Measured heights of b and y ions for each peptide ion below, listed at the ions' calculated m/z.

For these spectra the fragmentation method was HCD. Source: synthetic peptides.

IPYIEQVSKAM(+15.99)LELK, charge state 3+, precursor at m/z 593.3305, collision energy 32
- 147.113, 33 y1
- 211.144, 22 b2
- 260.197, 51 y2
- 374.207, 23 b3
- 389.239, 7 y3
- 424.749, 2 y7++
- 468.265, 12 y8++
- 487.292, 3 b4
- 502.324, 7 y4
- 517.799, 6 y9++
- 581.829, 18 y10++
- 616.334, 5 b5
- 638.834, 4 b11++
- 646.350, 47 y11++
- 649.359, 8 y5
- 702.892, 98 y12++
- 720.396, 24 y6
- 744.393, 9 b6
- 759.897, 6 b13++
- 784.424, 100 y13++
- 832.950, 98 y14++
- 843.461, 4 b7
- 848.491, 12 y7
- 930.493, 2 b8
- 935.523, 34 y8
- 1034.591, 14 y9
- 1162.650, 9 y10
- 1291.693, 12 y11
- 1404.777, 2 y12

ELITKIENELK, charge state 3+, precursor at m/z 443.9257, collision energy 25
- 147.113, 4 y1
- 243.134, 3 b2
- 252.145, 1 y4++
- 260.197, 8 y2
- 373.208, 1 y6++
- 389.239, 1 y3
- 437.256, 24 y7++
- 487.779, 100 y8++
- 503.282, 8 y4
- 544.322, 62 y9++
- 585.361, 1 b5
- 600.864, 3 y10++
- 632.325, 12 y5
- 745.409, 22 y6
- 873.504, 5 y7
- 941.530, 1 b8
- 974.552, 2 y8

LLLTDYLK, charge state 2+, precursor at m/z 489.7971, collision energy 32
- 147.113, 6 y1
- 227.175, 37 b2
- 260.197, 11 y2
- 340.259, 1 b3
- 376.713, 1 y6++
- 423.260, 13 y3
- 538.287, 9 y4
- 556.334, 1 b5
- 639.335, 32 y5
- 719.397, 1 b6
- 752.419, 100 y6
- 865.503, 23 y7

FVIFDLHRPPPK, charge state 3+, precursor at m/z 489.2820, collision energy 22
- 147.113, 1 y1
- 219.639, 1 y4++
- 244.166, 1 y2
- 247.144, 18 b2
- 297.690, 1 y5++
- 341.218, 1 y3
- 360.228, 1 b3
- 366.219, 1 y6++
- 422.761, 3 y7++
- 438.271, 4 y4
- 480.275, 3 y8++
- 514.787, 1 b8++
- 553.809, 18 y9++
- 563.314, 1 b9++
- 594.372, 1 y5
- 610.351, 100 y10++
- 611.840, 1 b10++
- 622.324, 1 b5
- 659.885, 9 y11++
- 731.431, 1 y6
- 735.408, 1 b6
- 844.515, 1 y7
- 872.466, 1 b7
- 959.542, 1 y8

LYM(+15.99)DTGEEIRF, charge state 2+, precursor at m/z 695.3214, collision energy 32
- 166.086, 5 y1
- 277.155, 26 b2
- 322.187, 14 y2
- 424.190, 8 b3
- 435.271, 28 y3
- 539.217, 4 b4
- 557.248, 4 y9++
- 564.314, 21 y4
- 638.779, 5 y10++
- 693.357, 12 y5
- 750.378, 66 y6
- 851.426, 73 y7
- 966.453, 100 y8
- 1113.488, 43 y9
- 1276.551, 6 y10

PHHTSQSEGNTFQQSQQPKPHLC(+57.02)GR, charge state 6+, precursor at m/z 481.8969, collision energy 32
- 175.119, 11 y1
- 232.140, 8 y2
- 235.119, 34 b2
- 253.131, 11 y4++
- 280.632, 4 b5++
- 321.661, 16 y5++
- 370.187, 68 y6++
- 372.178, 15 b3
- 388.178, 11 b7++
- 392.171, 21 y3
- 392.839, 4 b11+++
- 434.235, 17 y7++
- 436.559, 11 y11+++
- 452.699, 20 b8++
- 479.246, 13 y12+++
- 481.210, 33 b9++
- 482.761, 97 y8++
- 505.255, 39 y4
- 521.932, 5 y13+++
- 538.231, 23 b10++
- 546.790, 6 y9++
- 570.955, 8 y14+++
- 588.755, 34 b11++
- 610.819, 8 y10++
- 642.314, 14 y5
- 654.336, 41 y11++
- 688.316, 15 b6
- 718.365, 10 y12++
- 739.367, 100 y6
- 775.348, 10 b7
- 904.391, 6 b8
- 961.412, 9 b9
- 964.515, 16 y8

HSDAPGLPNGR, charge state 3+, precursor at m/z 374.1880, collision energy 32
- 175.119, 9 y1
- 222.122, 25 y4++
- 225.098, 12 b2
- 232.140, 7 y2
- 254.611, 1 b5++
- 340.125, 12 b3
- 346.183, 26 y3
- 411.162, 31 b4
- 443.236, 100 y4
- 492.249, 1 y10++
- 508.215, 1 b5
- 556.320, 1 y5
- 565.237, 44 b6
- 613.342, 4 y6
- 678.321, 2 b7

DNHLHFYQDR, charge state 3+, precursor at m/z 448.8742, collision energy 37
- 175.119, 76 y1
- 184.072, 1 b3++
- 230.077, 3 b2
- 290.146, 18 y2
- 291.138, 3 y4++
- 309.143, 6 b5++
- 364.672, 1 y5++
- 367.136, 54 b3
- 382.677, 2 b6++
- 418.204, 70 y3
- 433.201, 15 y6++
- 480.220, 23 b4
- 489.743, 1 y7++
- 558.273, 2 y8++
- 581.268, 100 y4
- 617.279, 11 b5
- 728.336, 54 y5
- 764.347, 1 b6
- 865.395, 18 y6
- 927.411, 1 b7
- 978.479, 4 y7

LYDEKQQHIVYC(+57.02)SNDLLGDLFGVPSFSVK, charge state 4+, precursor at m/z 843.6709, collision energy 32
- 147.113, 9 y1
- 277.155, 5 b2
- 332.687, 11 y6++
- 333.213, 6 y3
- 392.182, 3 b3
- 480.282, 4 y4
- 521.751, 4 b8++
- 567.314, 4 y5
- 578.293, 4 b9++
- 627.828, 6 b10++
- 631.953, 17 b15+++
- 664.366, 100 y6
- 709.359, 9 b11++
- 763.435, 16 y7
- 777.378, 3 b6
- 789.375, 11 b12++
- 820.456, 73 y8
- 832.891, 5 b13++
- 870.416, 2 b22+++
- 889.912, 4 b14++
- 905.436, 4 b7
- 947.425, 76 b15++
- 967.525, 49 y9
- 1003.967, 42 b16++
- 1042.495, 4 b8
- 1059.514, 4 y19++
- 1060.510, 10 b17++
- 1080.609, 7 y10
- 1146.534, 46 b19++
- 1155.579, 10 b9
- 1195.636, 4 y11
- 1203.076, 7 b20++
- 1252.657, 13 y12
- 1254.648, 13 b10
- 1305.121, 8 b22++
- 1365.741, 4 y13
- 1417.711, 5 b11

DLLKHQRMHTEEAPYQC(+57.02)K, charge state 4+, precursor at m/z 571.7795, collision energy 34
- 147.113, 20 y1
- 229.118, 25 b2
- 307.143, 46 y2
- 342.202, 4 b3
- 348.163, 82 y5++
- 383.681, 2 y6++
- 387.210, 3 b9+++
- 420.893, 5 b10+++
- 435.202, 18 y3
- 446.262, 2 b7++
- 463.907, 21 b11+++
- 506.921, 27 b12+++
- 511.782, 2 b8++
- 530.600, 18 b13+++
- 580.311, 25 b9++
- 598.265, 48 y4
- 605.607, 5 y14+++
- 630.835, 11 b10++
- 648.305, 3 y15+++
- 686.000, 7 y16+++
- 695.318, 100 y5
- 759.878, 47 b12++
- 766.355, 10 y6
- 795.396, 39 b13++
- 895.398, 5 y7
- 907.907, 3 y14++

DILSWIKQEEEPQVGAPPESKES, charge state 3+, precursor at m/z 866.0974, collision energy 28
- 106.050, 5 y1
- 229.118, 21 b2
- 235.092, 5 y2
- 342.202, 14 b3
- 387.187, 37 y7++
- 450.219, 6 y4
- 613.307, 49 y12++
- 615.314, 9 b5
- 676.315, 6 y6
- 728.398, 9 b6
- 773.368, 100 y7
- 798.899, 8 b13++
- 901.426, 45 y9
- 991.489, 10 y18++
- 1000.495, 12 y10
- 1128.045, 12 y20++
- 1225.606, 9 y12
- 1371.679, 22 b11

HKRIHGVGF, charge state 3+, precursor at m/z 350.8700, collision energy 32
- 166.086, 100 y1
- 211.635, 1 b3++
- 223.108, 32 y2
- 266.161, 4 b2
- 268.177, 3 b4++
- 336.706, 18 b5++
- 365.217, 82 b6++
- 414.751, 23 b7++
- 422.262, 8 b3
- 443.262, 38 b8++
- 535.346, 7 b4
- 672.405, 3 b5
- 729.427, 9 b6

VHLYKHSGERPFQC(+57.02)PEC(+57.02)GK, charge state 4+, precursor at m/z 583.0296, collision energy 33
- 147.113, 100 y1
- 204.134, 20 y2
- 237.135, 86 b2
- 350.219, 27 b3
- 364.165, 37 y3
- 526.270, 30 b9++
- 563.580, 45 y14+++
- 580.619, 8 b14+++
- 590.260, 34 y5
- 606.279, 20 y15+++
- 660.633, 25 y16+++
- 698.328, 53 y17+++
- 732.822, 22 y12++
- 744.014, 17 y18+++
- 750.291, 9 y6
- 776.338, 89 y13++
- 844.867, 44 y14++
- 908.914, 10 y15++
- 990.446, 9 y16++